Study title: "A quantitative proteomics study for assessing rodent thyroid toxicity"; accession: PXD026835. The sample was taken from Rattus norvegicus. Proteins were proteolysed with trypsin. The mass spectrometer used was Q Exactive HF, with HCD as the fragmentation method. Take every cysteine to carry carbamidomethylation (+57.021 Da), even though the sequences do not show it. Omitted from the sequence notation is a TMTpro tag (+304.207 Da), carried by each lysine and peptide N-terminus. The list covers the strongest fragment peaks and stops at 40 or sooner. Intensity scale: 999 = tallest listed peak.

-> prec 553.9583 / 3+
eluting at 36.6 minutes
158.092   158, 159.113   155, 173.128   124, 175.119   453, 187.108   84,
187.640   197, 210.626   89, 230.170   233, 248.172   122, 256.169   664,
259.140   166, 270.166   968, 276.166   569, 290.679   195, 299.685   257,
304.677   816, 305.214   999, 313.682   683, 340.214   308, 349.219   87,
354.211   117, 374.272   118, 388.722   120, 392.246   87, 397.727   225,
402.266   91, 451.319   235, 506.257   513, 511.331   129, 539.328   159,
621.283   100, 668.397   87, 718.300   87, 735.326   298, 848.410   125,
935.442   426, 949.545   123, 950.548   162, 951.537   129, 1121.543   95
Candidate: PHSVSLNDTETR - 99%
Precursor error: -1.1 ppm
Explained intensity: 70%
Bonds covered: 10 of 11
Order taken from the database: T9-E10
Assignments: y1-NH3 158.09, internal SV-CO 159.11, y1 175.12, internal SV 187.11, y2-NH3 259.14, b2++ 270.17, y2 276.17, b3-H2O++ 304.68, whole tag 305.21, b3++ 313.68, b4-H2O++ 354.21, a1 374.27, b5-H2O++ 397.73, b1 402.27, y4 506.26, a2 511.33, b2 539.33, y5 621.28, y6-NH3 718.30, y6 735.33, y7 848.41, y8 935.44, y10 1121.54